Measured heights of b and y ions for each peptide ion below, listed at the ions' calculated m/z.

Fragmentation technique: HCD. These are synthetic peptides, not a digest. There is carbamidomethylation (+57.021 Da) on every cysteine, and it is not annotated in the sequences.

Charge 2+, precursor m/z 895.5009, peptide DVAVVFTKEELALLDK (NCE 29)
  286.140 [100] "b3"
  385.208 [73] "b4"
  1306.725 [46] "y11"
  1405.794 [33] "y12"
  215.103 [28] "b2"
  262.140 [26] "y2"
  1159.657 [26] "y10"
  484.277 [25] "b5"
  375.224 [21] "y3"
  788.453 [21] "y14++"
  703.401 [20] "y12++"
  930.514 [16] "y8"
  1058.609 [16] "y9"
  147.113 [14] "y1"
  488.308 [13] "y4"
  653.866 [13] "y11++"
  752.935 [12] "y13++"
  559.345 [10] "y5"
  801.472 [7] "y7"
  1302.694 [7] "b12"
  1118.573 [6] "b10"
  1415.778 [6] "b13"
  631.345 [5] "b6"
  732.393 [5] "b7"
  1504.862 [5] "y13"
  580.332 [4] "y10++"
  837.987 [4] "y15++"
  616.332 [3] "b11++"
  651.851 [3] "b12++"
  989.530 [3] "b9"
  1231.657 [3] "b11"
  1528.862 [3] "b14"
  1643.889 [3] "b15"
  1575.899 [2] "y14"
  529.808 [1] "y9++"

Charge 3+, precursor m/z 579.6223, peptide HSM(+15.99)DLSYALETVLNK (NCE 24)
  703.398 [100] "y6"
  921.377 [82] "b8"
  816.483 [67] "y7"
  574.356 [58] "y5"
  461.192 [57] "b8++"
  850.340 [50] "b7"
  687.277 [48] "b6"
  887.520 [33] "y8"
  374.240 [23] "y3"
  261.156 [20] "y2"
  473.308 [19] "y4"
  600.245 [17] "b5"
  425.674 [15] "b7++"
  1034.461 [15] "b9"
  344.142 [13] "b6++"
  147.113 [12] "y1"
  408.745 [12] "y7++"
  517.734 [10] "b9++"
  487.161 [6] "b4"
  1163.504 [6] "b10"
  582.255 [5] "b10++"

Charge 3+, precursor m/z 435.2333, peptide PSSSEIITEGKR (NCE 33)
  590.326 [100] "y5"
  488.199 [46] "b5"
  703.410 [38] "y6"
  360.235 [29] "y3"
  489.278 [27] "y4"
  601.283 [24] "b6"
  175.119 [18] "y1"
  295.666 [10] "y5++"
  816.494 [10] "y7"
  185.092 [8] "b2"
  272.124 [5] "b3"
  352.208 [4] "y6++"
  359.156 [4] "b4"
  516.788 [3] "y9++"
  603.820 [3] "y11++"
  945.536 [3] "y8"
  1032.568 [3] "y9"
  303.214 [2] "y2"
  560.304 [2] "y10++"
  714.367 [2] "b7"
  180.621 [1] "y3++"

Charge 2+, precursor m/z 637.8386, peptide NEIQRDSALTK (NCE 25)
  1027.517 [100] "b9"
  248.160 [96] "y2"
  1128.564 [66] "b10"
  519.314 [65] "y5"
  756.363 [65] "b6"
  147.113 [58] "y1"
  516.296 [50] "y9++"
  914.433 [48] "b8"
  244.093 [36] "b2"
  564.786 [31] "b10++"
  361.245 [24] "y3"
  1031.584 [18] "y9"
  514.262 [12] "b9++"
  918.500 [12] "y8"
  357.177 [11] "b3"
  634.341 [10] "y6"
  457.720 [9] "b8++"
  843.396 [6] "b7"
  432.282 [5] "y4"
  580.817 [5] "y10++"
  641.337 [5] "b5"
  459.754 [4] "y8++"
  790.442 [3] "y7"

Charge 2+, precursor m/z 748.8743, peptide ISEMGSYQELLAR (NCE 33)
  1036.542 [100] "y9"
  1167.583 [43] "y10"
  729.425 [28] "y6"
  892.489 [28] "y7"
  979.521 [28] "y8"
  1383.657 [24] "y12"
  246.156 [21] "y2"
  330.166 [20] "b3"
  601.367 [19] "y5"
  359.240 [18] "y3"
  175.119 [17] "y1"
  201.123 [17] "b2"
  1296.625 [17] "y11"
  472.324 [15] "y4"
  584.295 [5] "y10++"
  1025.424 [2] "b9"

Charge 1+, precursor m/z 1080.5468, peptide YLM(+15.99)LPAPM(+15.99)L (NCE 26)
  544.280 [100] "y5"
  376.190 [70] "y3"
  705.364 [34] "b6"
  424.190 [24] "b3"
  537.274 [18] "b4"
  657.364 [15] "y6"
  634.327 [7] "b5"
  949.452 [6] "b8"
  804.399 [5] "y7"
  447.227 [2] "y4"
  802.417 [1] "b7"

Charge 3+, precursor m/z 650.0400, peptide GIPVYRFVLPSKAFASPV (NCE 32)
  215.139 [100] "y2"
  903.493 [22] "y9"
  889.504 [20] "y16++"
  302.171 [11] "y3"
  171.113 [10] "b2"
  1045.619 [9] "b9"
  452.250 [8] "y9++"
  932.535 [8] "b8"
  615.356 [6] "b11++"
  679.403 [5] "b12++"
  791.443 [5] "y14++"
  840.977 [4] "y15++"
  268.166 [2] "b3"
  530.297 [2] "b5"
  686.398 [2] "b6"
  719.409 [2] "y7"
  806.441 [2] "y8"
  1016.578 [2] "y10"
  118.086 [1] "y1"
  867.490 [1] "b16++"

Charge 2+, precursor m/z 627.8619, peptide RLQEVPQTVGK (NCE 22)
  204.134 [100] "y2"
  626.362 [94] "b5"
  629.362 [77] "y6"
  1051.589 [56] "b9"
  303.203 [28] "y3"
  952.521 [27] "b8"
  527.294 [24] "b4"
  851.473 [23] "b7"
  476.764 [21] "b8++"
  147.113 [19] "y1"
  728.430 [18] "y7"
  1108.611 [17] "b10"
  404.250 [16] "y4"
  554.809 [10] "b10++"
  426.240 [6] "b7++"
  526.298 [4] "b9++"
  532.309 [4] "y5"
  1098.615 [4] "y10"
  398.251 [3] "b3"
  270.192 [2] "b2"

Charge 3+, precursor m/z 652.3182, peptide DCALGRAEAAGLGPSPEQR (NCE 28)
  713.358 [100] "y6"
  770.379 [93] "y7"
  1072.484 [55] "b11"
  357.182 [43] "y6++"
  529.273 [30] "y4"
  385.693 [29] "y7++"
  536.746 [26] "b11++"
  840.445 [21] "y17++"
  1185.568 [21] "b12"
  1242.590 [21] "b13"
  748.384 [15] "y15++"
  804.926 [13] "y16++"
  616.305 [12] "y5"
  940.485 [12] "y9"
  1015.463 [12] "b10"
  347.102 [11] "b3"
  472.716 [10] "b9++"
  276.065 [9] "b2"
  944.425 [9] "b9"
  303.178 [8] "y2"
  621.798 [8] "b13++"
  508.235 [7] "b10++"
  873.388 [7] "b8"
  265.140 [6] "y4++"
  883.463 [6] "y8"
  437.198 [5] "b8++"
  593.288 [4] "b12++"
  308.656 [3] "y5++"
  442.235 [3] "y8++"
  460.186 [3] "b4"
  1011.522 [3] "y10"
  175.119 [2] "y1"
  470.746 [2] "y9++"
  1082.559 [2] "y11"

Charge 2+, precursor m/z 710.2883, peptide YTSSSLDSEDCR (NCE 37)
  335.150 [100] "y2"
  666.251 [61] "y5"
  781.278 [49] "y6"
  1155.458 [42] "y10"
  981.394 [24] "y8"
  894.362 [22] "y7"
  1068.426 [22] "y9"
  265.118 [16] "b2"
  175.119 [10] "y1"
  450.177 [10] "y3"
  1256.506 [8] "y11"
  579.219 [6] "y4"

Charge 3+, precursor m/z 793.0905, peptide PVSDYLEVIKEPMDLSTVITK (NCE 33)
  1104.597 [100] "y10"
  197.128 [62] "b2"
  248.160 [47] "y2"
  804.377 [46] "b7"
  1091.072 [45] "y19++"
  903.446 [39] "b8"
  399.187 [35] "b4"
  1233.640 [31] "y11"
  361.245 [29] "y3"
  876.504 [26] "y8"
  1361.734 [25] "y12"
  761.477 [24] "y7"
  147.113 [22] "y1"
  284.160 [22] "b3"
  562.251 [21] "b5"
  648.393 [20] "y6"
  552.802 [19] "y10++"
  675.335 [17] "b6"
  681.371 [13] "y12++"
  1007.544 [13] "y9"
  1016.530 [13] "b9"
  851.968 [11] "y15++"
  1140.606 [11] "y20++"
  1474.819 [11] "y13"
  460.313 [10] "y4"
  561.361 [8] "y5"
  637.337 [8] "b11++"
  908.510 [8] "y16++"
  1273.667 [8] "b11"
  808.897 [7] "b14++"
  1047.556 [7] "y18++"
  990.042 [6] "y17++"
  737.913 [4] "y13++"

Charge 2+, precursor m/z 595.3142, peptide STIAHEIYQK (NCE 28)
  888.457 [100] "y7"
  817.420 [85] "y6"
  147.113 [73] "y1"
  752.394 [62] "b7"
  501.274 [59] "y8++"
  639.310 [52] "b6"
  915.457 [49] "b8"
  438.235 [41] "y3"
  680.361 [39] "y5"
  409.214 [36] "y6++"
  444.732 [36] "y7++"
  189.087 [32] "b2"
  1001.541 [32] "y8"
  1043.516 [30] "b9"
  510.267 [25] "b5"
  551.798 [25] "y9++"
  275.171 [21] "y2"
  302.171 [17] "b3"
  551.319 [16] "y4"
  373.208 [15] "b4"